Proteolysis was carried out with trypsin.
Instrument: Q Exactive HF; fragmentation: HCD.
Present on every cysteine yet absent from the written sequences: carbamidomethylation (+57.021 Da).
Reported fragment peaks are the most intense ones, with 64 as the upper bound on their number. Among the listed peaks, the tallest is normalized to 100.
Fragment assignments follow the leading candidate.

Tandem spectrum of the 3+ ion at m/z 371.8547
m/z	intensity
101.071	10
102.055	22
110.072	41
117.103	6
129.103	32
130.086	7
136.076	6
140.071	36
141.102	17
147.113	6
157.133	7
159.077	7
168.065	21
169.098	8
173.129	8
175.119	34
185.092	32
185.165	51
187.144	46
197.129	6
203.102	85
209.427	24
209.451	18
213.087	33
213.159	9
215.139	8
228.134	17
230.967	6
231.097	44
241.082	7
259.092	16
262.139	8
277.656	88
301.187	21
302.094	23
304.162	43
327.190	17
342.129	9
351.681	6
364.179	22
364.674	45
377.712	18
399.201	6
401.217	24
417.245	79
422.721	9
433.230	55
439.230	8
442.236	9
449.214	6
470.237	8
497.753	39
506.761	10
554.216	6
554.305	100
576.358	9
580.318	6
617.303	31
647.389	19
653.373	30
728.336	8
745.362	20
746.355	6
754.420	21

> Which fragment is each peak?
175.119 -> y1, 304.162 -> y2, 417.245 -> y3, 554.305 -> y4, 277.656 -> y4++, 653.373 -> y5, 327.190 -> y5++, 754.420 -> y6, 377.712 -> y6++, 442.236 -> y7++, 506.761 -> y8++, 231.097 -> b2, 433.230 -> y7-H2O++, 497.753 -> y8-H2O++, 213.087 -> b2-H2O, 342.129 -> b3-H2O, 203.102 -> a2, 241.082 -> int(EE-H2O), 259.092 -> int(EE), 102.055 -> imm E, 110.072 -> imm H

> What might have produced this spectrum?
{"TEETVHIER": "very high"}

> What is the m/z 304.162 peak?
The peak at m/z 304.162 is assigned to y2, which represents the last 2 residues (ER), charge 1+.

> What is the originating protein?
Pyruvate carboxylase (BSQ49_07335, A0A3Q8CDK1, Liquorilactobacillus hordei), residues 1004 to 1012.